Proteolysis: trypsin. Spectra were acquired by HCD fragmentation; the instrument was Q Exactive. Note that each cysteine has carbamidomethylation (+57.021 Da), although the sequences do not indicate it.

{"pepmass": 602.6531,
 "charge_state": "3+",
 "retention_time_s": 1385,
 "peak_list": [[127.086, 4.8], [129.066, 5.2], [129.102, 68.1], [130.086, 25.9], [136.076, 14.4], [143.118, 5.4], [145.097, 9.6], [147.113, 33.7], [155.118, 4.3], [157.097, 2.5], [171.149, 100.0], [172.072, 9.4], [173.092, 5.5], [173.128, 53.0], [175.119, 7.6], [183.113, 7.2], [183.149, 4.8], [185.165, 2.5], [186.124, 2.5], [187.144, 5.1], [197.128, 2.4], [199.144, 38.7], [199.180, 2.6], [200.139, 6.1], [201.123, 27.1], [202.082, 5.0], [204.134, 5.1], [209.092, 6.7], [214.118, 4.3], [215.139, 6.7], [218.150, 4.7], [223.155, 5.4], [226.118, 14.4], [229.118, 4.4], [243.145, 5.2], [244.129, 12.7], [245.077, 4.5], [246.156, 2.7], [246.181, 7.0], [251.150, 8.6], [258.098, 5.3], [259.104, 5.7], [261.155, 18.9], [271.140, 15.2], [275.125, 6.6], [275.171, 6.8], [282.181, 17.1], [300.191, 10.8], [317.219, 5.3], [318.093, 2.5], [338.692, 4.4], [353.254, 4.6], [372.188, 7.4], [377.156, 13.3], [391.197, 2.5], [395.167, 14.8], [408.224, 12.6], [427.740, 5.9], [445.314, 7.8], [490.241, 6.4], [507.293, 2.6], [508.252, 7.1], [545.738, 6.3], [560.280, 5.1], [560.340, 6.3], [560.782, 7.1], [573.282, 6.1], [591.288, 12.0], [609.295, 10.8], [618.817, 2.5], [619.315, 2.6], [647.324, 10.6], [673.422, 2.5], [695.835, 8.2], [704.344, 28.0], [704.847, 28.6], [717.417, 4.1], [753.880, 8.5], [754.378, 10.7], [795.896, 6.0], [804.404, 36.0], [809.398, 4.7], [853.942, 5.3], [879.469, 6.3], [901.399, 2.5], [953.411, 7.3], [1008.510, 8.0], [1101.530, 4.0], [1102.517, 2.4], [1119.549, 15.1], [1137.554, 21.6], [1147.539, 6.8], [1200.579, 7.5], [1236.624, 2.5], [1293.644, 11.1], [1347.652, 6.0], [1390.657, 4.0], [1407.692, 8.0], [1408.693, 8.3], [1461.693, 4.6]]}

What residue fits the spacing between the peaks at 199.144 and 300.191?
With a residue mass of 101.048, threonine (T) matches the gap of 101.047.

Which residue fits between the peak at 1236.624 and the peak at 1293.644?
gap=57.020; residue=glycine (G); residue mass=57.021

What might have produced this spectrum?
1. VVTVNGVEESREVFNK, very high

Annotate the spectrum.
129.102  y1-H2O
130.086  y1-NH3
147.113  y1
157.097  int(GV)
171.149  a2
172.072  int(NG)
173.128  int(VT-CO)
183.113  int(VT-H2O)
186.124  int(VN-CO)
199.144  b2
201.123  int(VT)
214.118  int(VN)
229.118  int(VE)
243.145  y2-H2O
244.129  y2-NH3
261.155  y2
271.140  int(VNG)
282.181  b3-H2O
300.191  b3
372.188  int(TVNG)
391.197  y3-NH3
408.224  y3
507.293  y4
560.280  y9-H2O^2
618.817  y10^2
619.315  y5-NH3
647.324  y11^2
695.835  y12-NH3^2
704.344  y12^2
704.847  y12^2 13C
753.880  y13^2
754.378  y13^2 13C
795.896  y14-NH3^2
804.404  y14^2
853.942  y15^2
879.469  y7
1008.510  y8
1119.549  y9-H2O
1137.554  y9
1236.624  y10
1293.644  y11
1390.657  y12-NH3
1407.692  y12
1408.693  y12 13C